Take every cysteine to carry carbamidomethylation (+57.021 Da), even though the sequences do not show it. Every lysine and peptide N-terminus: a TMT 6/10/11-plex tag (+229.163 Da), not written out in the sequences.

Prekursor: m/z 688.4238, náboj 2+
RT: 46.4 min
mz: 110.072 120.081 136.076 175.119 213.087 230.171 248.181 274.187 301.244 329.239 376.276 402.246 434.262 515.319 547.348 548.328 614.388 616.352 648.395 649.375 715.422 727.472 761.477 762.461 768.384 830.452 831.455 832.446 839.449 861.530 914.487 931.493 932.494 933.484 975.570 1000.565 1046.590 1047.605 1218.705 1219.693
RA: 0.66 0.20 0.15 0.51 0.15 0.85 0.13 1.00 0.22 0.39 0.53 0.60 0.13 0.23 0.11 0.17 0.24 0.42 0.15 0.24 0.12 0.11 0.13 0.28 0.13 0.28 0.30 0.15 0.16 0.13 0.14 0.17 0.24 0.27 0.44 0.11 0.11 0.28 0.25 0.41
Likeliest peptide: VWVLTGDK, 0.99
Precursor mass error: +3.9 ppm; Intensity explained: 33%; Precursor neutral mass: 1374.833 Da
Ions assigned: y1 +K (376.276), y3 +GD (548.328), y4 +T (649.375), y5 +L (762.461), y6 +V (861.530), y7 +W (1047.605), b1 +V (329.239), b2 +W (515.319), b3 +V (614.388), b4 +L (727.472), b7 +TGD (1000.565), a1 (301.244), tag ion (230.171)
Likely co-fragmented peptide: GFITIVDVQR (2+, m/z 688.91): y1 (175.119), y3 (402.246), b2 (434.262), b3 (547.348), b4 (648.395), b5 (761.477), b7 (975.570)

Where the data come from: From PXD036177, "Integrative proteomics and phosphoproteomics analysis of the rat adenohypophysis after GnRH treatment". Origin (species): Rattus norvegicus. Proteolytic enzyme: trypsin. Instrument = Q Exactive HF; fragmentation = HCD.